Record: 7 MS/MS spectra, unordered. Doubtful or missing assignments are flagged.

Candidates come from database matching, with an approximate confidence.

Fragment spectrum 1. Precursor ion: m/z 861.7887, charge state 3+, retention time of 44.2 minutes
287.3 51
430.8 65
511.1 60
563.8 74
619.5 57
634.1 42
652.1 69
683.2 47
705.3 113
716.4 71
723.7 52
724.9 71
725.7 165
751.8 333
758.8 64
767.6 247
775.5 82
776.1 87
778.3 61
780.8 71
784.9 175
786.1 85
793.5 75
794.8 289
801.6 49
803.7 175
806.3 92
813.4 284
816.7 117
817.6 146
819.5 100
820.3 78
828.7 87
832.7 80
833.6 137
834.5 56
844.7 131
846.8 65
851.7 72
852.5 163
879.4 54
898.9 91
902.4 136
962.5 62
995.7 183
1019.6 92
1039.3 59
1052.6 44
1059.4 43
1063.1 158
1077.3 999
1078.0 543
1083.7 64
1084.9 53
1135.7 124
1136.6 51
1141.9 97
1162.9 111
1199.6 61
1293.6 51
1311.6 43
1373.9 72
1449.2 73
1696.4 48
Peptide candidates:
1. TSNKPLMIIHHLDEC[+71.0371]PHSQALK: 90%
From protein: Anterior gradient protein 2 homolog (AGR2, O95994)
Fragment matches: 683.2 y6; 724.9 y12^2+; 751.8 b19^3+; 775.5 b20^3+; 806.3 b14-18^2+; 813.4 b21^3+; 902.4 b15^2+; 1019.6 b17^2+ or y17-18^2+; 1063.1 b18^2+; 1077.3 y18^2+; 1083.7 y9; 1135.7 b10; 1136.6 b10 iso1; 1162.9 b20^2+; 1293.6 y11-18; 1311.6 y11

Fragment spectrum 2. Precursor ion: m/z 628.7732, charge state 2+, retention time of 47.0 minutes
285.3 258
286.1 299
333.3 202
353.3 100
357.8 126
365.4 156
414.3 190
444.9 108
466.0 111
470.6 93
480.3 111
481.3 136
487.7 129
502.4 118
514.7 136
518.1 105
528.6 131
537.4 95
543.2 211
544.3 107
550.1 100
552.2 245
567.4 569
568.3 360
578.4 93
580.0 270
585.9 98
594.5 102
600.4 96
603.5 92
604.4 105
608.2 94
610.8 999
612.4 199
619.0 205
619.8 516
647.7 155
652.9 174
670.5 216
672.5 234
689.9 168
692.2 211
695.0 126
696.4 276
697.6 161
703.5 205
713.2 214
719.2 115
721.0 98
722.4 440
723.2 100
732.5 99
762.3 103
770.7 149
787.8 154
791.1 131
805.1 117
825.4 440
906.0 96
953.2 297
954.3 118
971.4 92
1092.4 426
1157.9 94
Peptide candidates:
1. EC[+71.0371]QEESFWK: 90%
From protein: OCIA domain-containing protein 2 (OCIAD2, Q56VL3)
Fragment matches: 286.1 b2-18; 333.3 y2; 414.3 b3-18; 480.3 y3; 543.2 b4-18; 567.4 y4; 619.8 prec-18^2+; 696.4 y5; 825.4 y6; 1092.4 b8-18

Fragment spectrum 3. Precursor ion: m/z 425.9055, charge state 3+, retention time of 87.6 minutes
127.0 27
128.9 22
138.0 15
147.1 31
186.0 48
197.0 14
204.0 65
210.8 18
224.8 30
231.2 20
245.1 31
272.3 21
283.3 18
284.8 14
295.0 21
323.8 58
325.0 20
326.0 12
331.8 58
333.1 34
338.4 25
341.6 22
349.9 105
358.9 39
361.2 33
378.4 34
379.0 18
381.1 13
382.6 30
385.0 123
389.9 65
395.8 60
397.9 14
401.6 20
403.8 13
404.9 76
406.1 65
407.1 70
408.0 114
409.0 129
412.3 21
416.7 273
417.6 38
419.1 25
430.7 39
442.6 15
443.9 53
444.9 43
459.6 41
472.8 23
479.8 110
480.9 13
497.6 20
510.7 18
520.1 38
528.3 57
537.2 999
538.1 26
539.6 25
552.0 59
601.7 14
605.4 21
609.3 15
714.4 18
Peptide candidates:
1. NSVSQISVLSGGK: 90%
Precursor error: +9.1 ppm
Explained intensity: 36%
From protein: Actin-related protein 2/3 complex subunit 1B (ARPC1B, O15143)
Stretches of unproven order: N1-V8, L9-G11
Fragment matches: 147.1 y1; 204.0 y2; 349.9 b7-18^2+; 408.0 b8^2+; 537.2 b11^2+

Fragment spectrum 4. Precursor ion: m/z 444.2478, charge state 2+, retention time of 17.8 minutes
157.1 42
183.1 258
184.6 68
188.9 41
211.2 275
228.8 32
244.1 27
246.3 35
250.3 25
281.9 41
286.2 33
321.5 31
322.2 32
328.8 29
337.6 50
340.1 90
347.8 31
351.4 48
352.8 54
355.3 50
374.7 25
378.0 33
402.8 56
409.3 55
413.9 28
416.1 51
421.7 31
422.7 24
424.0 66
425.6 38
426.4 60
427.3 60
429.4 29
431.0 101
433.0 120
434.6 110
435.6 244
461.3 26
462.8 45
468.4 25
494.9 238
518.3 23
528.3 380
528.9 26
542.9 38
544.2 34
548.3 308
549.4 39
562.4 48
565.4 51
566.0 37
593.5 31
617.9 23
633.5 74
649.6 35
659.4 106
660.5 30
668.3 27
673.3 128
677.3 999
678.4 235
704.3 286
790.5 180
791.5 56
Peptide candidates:
1. PLESSQVK: 85%
2. LPENLSSK: 10%
The fragments do not clearly separate these candidates.
Precursor error: +5.7 ppm
Explained intensity: 47%
Stretches of unproven order: S5-Q6, V7-K8
Fragment matches, taking the likeliest candidate: 183.1 a2; 211.2 b2; 246.3 y2; 322.2 b3-18; 340.1 b3; 409.3 b4-18; 427.3 b4; 461.3 y4; 548.3 y5; 549.4 y5 iso1; 659.4 y6-18; 660.5 y6-18 iso1; 677.3 y6; 678.4 y6 iso1; 790.5 y7; 791.5 y7 iso1

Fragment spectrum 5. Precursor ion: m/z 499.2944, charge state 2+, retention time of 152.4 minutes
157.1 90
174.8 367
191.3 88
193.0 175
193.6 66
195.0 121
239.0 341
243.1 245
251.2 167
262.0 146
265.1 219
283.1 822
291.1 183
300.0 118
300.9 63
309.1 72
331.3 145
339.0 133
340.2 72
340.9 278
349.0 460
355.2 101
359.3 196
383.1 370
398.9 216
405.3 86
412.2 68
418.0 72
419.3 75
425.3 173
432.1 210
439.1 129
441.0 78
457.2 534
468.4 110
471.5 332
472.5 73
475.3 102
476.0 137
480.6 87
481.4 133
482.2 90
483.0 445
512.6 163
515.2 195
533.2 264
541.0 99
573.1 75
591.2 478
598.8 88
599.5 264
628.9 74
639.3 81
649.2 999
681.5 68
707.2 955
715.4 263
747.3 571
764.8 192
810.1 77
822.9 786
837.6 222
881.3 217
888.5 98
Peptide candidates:
1. ATILISHSR: 60%
Fragment matches: 174.8 y1; 262.0 y2; 300.0 y5^2+; 398.9 y3; 412.2 b8^2+

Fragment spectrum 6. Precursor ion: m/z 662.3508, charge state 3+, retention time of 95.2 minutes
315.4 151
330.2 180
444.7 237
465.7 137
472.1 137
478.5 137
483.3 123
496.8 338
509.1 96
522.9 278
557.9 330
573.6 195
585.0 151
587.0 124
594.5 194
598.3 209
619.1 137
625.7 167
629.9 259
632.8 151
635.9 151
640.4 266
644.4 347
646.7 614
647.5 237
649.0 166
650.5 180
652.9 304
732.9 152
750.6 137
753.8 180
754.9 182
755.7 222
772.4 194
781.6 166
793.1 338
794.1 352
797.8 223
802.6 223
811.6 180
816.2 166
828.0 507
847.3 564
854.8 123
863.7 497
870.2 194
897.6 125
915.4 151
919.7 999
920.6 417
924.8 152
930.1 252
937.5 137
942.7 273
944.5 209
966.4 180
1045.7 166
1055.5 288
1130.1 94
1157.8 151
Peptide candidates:
1. ALNALC[+71.0371]DGLIDELNQALK: 90%
From protein: Enoyl-CoA hydratase, mitochondrial (ECHS1, P30084)
Fragment matches: 465.7 y8^2+; 483.3 b5; 650.5 b12^2+; 754.9 b14-18^2+; 772.4 b7; 828.0 b15^2+; 863.7 b16^2+; 919.7 b17^2+; 1055.5 b10

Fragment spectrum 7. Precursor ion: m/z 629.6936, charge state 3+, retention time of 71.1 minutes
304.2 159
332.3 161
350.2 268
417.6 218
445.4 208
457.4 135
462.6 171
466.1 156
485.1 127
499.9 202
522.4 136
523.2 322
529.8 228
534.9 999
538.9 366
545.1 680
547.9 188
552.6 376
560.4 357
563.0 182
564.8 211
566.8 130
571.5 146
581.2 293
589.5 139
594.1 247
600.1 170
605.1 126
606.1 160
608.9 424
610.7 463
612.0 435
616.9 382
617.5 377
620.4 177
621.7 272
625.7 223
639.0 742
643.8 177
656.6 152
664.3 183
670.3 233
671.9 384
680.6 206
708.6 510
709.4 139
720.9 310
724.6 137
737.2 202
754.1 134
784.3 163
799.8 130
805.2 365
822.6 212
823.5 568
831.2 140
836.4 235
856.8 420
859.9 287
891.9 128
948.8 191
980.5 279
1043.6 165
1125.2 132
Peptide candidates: none found

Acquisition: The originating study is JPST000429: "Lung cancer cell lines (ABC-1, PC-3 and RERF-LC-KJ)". Organism: Homo sapiens. Digestion: trypsin. The spectra come from LTQ Orbitrap, and fragmentation was by CID. Expect fragment mass errors of up to 0.5 m/z.